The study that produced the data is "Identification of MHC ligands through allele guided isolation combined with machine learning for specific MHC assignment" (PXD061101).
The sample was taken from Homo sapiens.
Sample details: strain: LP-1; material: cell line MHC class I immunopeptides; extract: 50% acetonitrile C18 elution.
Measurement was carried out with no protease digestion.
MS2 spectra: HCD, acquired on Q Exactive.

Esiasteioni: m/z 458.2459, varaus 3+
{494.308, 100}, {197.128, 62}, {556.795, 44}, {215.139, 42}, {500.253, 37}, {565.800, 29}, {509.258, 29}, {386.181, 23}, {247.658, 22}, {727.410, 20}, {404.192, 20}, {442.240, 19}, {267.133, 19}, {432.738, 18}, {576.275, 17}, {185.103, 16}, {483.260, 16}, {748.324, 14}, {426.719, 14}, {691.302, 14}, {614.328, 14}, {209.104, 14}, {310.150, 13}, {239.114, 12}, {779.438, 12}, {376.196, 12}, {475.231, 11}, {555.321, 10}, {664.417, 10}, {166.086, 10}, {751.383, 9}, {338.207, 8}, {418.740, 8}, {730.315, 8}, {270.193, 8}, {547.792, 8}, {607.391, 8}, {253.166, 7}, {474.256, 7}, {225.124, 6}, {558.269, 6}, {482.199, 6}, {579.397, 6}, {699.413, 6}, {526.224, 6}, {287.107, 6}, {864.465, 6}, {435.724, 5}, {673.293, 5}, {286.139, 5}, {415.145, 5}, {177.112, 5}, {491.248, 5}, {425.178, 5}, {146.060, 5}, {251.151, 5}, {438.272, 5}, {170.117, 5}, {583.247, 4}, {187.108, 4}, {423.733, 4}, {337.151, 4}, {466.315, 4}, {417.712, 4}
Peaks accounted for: y1 = 166.086; y2 = 267.133; y3 = 404.192; y4 = 475.231; y5 = 576.275; y6 = 691.302; y7 = 748.324; y9^2 = 509.258; y10^2 = 565.800; y3-H2O = 386.181; y5-H2O = 558.269; y6-H2O = 673.293; y6-H2O^2 = 337.151; y7-H2O = 730.315; y9-H2O^2 = 500.253; y10-H2O^2 = 556.795; b2-H2O = 225.124; b3-H2O = 338.207; b4-H2O = 494.308; b4-H2O^2 = 247.658; b5-H2O = 607.391; b6-H2O = 664.417; b7-H2O = 779.438; a2 = 215.139; int. AH = 209.104; int. HT = 239.114; int. IR = 270.193; int. LGD = 286.139; int. TAH = 310.150; int. DTAH = 425.178; int. RLGD = 442.240
Candidates:
- EIIRLGDTAHTF	confident, 99%
Modifications: none | Chemical formula: C61H97N17O19 | Theoretical neutral mass: 1371.7147 Da | Precursor mass error: +0.9 ppm | Bonds covered: 9 of 11 | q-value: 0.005 | Stretches of unproven order: E1-I2, R4-L5